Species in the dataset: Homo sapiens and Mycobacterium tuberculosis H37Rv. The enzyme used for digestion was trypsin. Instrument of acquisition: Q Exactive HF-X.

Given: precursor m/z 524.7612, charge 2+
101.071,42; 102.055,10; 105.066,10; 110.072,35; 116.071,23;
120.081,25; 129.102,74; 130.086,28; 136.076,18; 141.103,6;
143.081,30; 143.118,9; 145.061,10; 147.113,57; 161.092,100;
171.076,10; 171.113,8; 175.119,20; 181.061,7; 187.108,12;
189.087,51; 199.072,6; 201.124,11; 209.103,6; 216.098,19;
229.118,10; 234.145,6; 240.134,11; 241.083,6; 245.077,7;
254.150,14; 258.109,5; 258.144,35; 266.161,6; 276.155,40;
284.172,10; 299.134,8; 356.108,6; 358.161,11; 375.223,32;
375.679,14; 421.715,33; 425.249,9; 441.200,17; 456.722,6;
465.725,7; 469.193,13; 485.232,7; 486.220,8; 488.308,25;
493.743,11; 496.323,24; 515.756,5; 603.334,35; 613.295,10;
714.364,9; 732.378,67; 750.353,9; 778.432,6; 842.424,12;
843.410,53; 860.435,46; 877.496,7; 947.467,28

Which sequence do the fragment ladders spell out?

The precursor at m/z 524.7612, charge 2+, has a neutral mass of 1047.508 Da.

Reading from the C-terminal end, the y series starts at water plus a proton (19.018):
y1 147.113: +128.095 = K
y2 276.155: +129.042 = E
y3 375.223: +99.068 = V
y4 488.308: +113.085 = L/I
y5 603.334: +115.026 = D
y6 732.378: +129.044 = E
y7 860.435: +128.057 = Q
y8 947.467: +87.032 = S
From the last y ion to the whole peptide (MH+): 101.05 = T

Matched peptide: TSQEDLVEK. Calculated mass: 1047.508 Da. Caveat: nothing in these steps tells L from I.

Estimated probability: 0.99
Explained peaks:
101.071 imm(Q)
102.055 imm(E)
129.102 y1-H2O+
130.086 y1-NH3+
147.113 y1+
161.092 a2+
171.076 b2-H2O+
189.087 b2+
201.124 internal DL-CO
216.098 internal SQ
229.118 internal DL
245.077 internal ED
258.109 internal QE
258.144 y2-H2O+
276.155 y2+
299.134 b3-H2O+
358.161 internal EDL
375.223 y3+
421.715 y7-H2O++
465.725 y8-NH3++
486.220 internal QEDL
488.308 y4+
515.756 precursor-H2O++
603.334 y5+
714.364 y6-H2O+
732.378 y6+
842.424 y7-H2O+
843.410 y7-NH3+
860.435 y7+
947.467 y8+